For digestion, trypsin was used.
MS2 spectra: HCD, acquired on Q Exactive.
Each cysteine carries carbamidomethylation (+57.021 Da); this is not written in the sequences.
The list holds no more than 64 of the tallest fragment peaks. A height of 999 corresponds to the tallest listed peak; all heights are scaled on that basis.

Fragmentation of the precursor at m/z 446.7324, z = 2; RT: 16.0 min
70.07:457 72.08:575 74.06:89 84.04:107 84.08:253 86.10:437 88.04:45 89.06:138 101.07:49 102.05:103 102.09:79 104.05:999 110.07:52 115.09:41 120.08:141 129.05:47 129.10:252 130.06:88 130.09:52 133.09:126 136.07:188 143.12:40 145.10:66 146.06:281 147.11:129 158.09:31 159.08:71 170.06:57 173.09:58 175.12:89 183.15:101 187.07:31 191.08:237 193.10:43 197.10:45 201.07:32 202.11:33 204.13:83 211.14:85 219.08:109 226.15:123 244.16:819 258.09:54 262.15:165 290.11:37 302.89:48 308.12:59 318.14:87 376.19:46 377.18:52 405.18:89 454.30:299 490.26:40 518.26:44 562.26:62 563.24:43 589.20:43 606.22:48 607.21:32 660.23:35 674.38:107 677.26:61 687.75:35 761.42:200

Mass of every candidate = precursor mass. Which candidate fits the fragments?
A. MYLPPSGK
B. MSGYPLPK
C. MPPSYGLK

Option B, MSGYPLPK. b and y ions matched: 3 for A, 6 for B and 2 for C.

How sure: very strong, 98%
Fragment annotation:
- imm M, 104.05
- y2, 244.16
- imm P, 70.07
- imm L/I, 86.10
- y4, 454.30
- imm K-NH3, 84.08
- y1-H2O, 129.10
- a2, 191.08
- y7, 761.42
- imm Y, 136.07
- y1, 147.11
- y2-H2O, 226.15
- b2, 219.08
- y6, 674.38
- internal PL-CO, 183.15
- internal SGYP, 405.18
- internal GYP, 318.14
- internal PL, 211.14
- internal SGY, 308.12
- b3-H2O, 258.09
- y1-NH3, 130.09
- internal SGY-H2O, 290.11
- b2-H2O, 201.07